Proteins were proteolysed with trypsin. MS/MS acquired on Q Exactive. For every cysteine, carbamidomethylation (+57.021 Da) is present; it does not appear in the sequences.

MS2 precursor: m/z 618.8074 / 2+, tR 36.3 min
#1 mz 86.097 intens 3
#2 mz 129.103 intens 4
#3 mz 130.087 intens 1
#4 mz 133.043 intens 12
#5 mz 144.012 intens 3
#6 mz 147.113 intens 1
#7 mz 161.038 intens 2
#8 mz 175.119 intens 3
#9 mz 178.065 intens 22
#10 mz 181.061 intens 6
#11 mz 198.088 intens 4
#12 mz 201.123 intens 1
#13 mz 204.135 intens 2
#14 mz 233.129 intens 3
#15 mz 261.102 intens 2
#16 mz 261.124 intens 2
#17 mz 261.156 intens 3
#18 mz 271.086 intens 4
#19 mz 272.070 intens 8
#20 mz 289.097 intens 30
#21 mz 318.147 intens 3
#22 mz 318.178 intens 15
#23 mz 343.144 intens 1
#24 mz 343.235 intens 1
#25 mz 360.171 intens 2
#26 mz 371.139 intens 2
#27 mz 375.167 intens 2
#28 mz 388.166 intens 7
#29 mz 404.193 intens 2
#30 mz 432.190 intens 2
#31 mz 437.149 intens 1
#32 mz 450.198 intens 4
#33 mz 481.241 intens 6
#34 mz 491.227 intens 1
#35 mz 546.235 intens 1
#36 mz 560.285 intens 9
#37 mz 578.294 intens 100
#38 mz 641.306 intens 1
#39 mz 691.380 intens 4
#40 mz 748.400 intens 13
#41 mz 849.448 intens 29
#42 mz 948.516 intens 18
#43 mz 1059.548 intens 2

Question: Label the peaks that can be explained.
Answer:
147.113: y1
204.135: y2
261.156: y3
318.178: y4
481.241: y5
578.294: y6
691.380: y7
748.400: y8
849.448: y9
948.516: y10
289.097: b2
388.166: b3
546.235: b5
129.103: y1-H2O
130.087: y1-NH3
1059.548: y11-NH3
271.086: b2-H2O
272.070: b2-NH3
371.139: b3-NH3
641.306: b6-H2O
133.043: a1
261.102: a2
360.171: a3
201.123: int. VT
233.129: int. PY-CO
261.124: int. PY
318.147: int. PYG
375.167: int. PYGG
432.190: int. PYGGG
86.097: immonium L/I

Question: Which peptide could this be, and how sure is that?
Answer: CQVTGIPYGGGK
Confidence in the match: very high, 99%

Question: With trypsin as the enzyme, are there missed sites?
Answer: Zero.

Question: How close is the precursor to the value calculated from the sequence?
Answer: By calculation the m/z is 618.8057, which means an error of +2.7 ppm.

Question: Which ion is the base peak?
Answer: What appears at m/z 578.294 is y6, namely the last 6 residues (PYGGGK), charge 1+.